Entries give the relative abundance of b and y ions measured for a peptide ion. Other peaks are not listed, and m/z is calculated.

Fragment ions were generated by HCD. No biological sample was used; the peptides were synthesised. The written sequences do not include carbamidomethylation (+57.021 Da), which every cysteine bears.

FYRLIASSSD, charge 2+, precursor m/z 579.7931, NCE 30
134.045 27 y1
221.077 100 y2
308.109 21 y3
311.139 3 b2
382.726 5 b6++
395.141 8 y4
426.242 4 b7++
466.178 8 y5
467.240 16 b3
469.758 2 b8++
580.324 34 b4
693.408 55 b5
764.445 63 b6
848.447 10 y8
851.477 51 b7
938.509 55 b8
1011.511 2 y9
1025.542 10 b9

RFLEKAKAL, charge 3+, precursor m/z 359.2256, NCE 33
132.102 40 y1
203.139 11 y2
265.687 4 y5++
304.177 100 b2
331.234 30 y3
373.221 10 b6++
402.271 36 y4
417.261 85 b3
437.269 15 b7++
472.787 8 b8++
530.366 22 y5
546.303 59 b4
659.409 5 y6
674.398 22 b5
745.436 24 b6

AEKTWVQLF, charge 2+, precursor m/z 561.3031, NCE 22
166.086 81 y1
201.087 16 b2
279.170 67 y2
329.182 7 b3
358.192 1 b6++
407.229 23 y3
422.222 46 b7++
430.230 5 b4
478.764 48 b8++
506.297 6 y4
616.309 12 b5
692.377 4 y5
715.377 43 b6
793.424 4 y6
843.436 100 b7
921.519 27 y7
956.520 52 b8
1050.562 1 y8

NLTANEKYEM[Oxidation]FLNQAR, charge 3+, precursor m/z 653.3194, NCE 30
175.119 6 y1
228.134 28 b2
246.156 4 y2
329.182 6 b3
374.215 4 y3
488.258 21 y4
594.279 1 y9++
601.342 16 y5
658.327 11 y10++
722.848 6 y11++
748.410 15 y6
779.870 26 y12++
815.388 35 y13++
856.901 6 b14++
865.912 100 y14++
895.445 15 y7
922.454 1 y15++
934.463 4 b8
1024.488 12 y8
1187.551 17 y9
1315.646 1 y10

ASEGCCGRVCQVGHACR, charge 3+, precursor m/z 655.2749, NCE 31
159.076 17 b2
175.119 3 y1
272.126 11 y4++
300.637 9 y5++
350.171 3 y6++
406.187 13 y3
494.216 3 y8++
543.246 5 y4
600.267 33 y5
650.312 16 y11++
699.336 12 y6
730.327 34 y12++
779.819 3 b14++
810.342 30 y13++
827.394 4 y7
838.853 100 y14++
895.353 3 b16++
903.374 56 y15++
946.890 12 y16++

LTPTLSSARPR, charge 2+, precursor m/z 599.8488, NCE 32
175.119 4 y1
215.139 5 b2
272.172 5 y2
393.733 2 y7++
492.783 100 y9++
543.307 13 y10++
586.342 2 y5
673.374 6 y6
786.458 3 y7
887.506 2 y8
927.526 2 b9
984.559 10 y9

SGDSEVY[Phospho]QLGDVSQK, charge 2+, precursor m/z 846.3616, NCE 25
147.113 8 y1
260.088 7 b3
275.171 5 y2
347.120 7 b4
362.203 40 y3
461.272 24 y4
476.162 20 b5
575.231 31 b6
576.299 10 y5
633.320 87 y6
716.821 10 y12++
746.404 39 y7
818.260 9 b7
874.463 30 y8
946.319 8 b8
1059.403 25 b9
1117.493 100 y9
1216.561 53 y10
1231.451 9 b11
1330.520 7 b12
1345.604 8 y11

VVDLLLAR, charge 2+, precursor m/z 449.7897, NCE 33
175.119 14 y1
199.144 14 b2
246.156 4 y2
314.171 12 b3
359.240 11 y3
472.324 19 y4
585.408 27 y5
700.435 100 y6
799.504 19 y7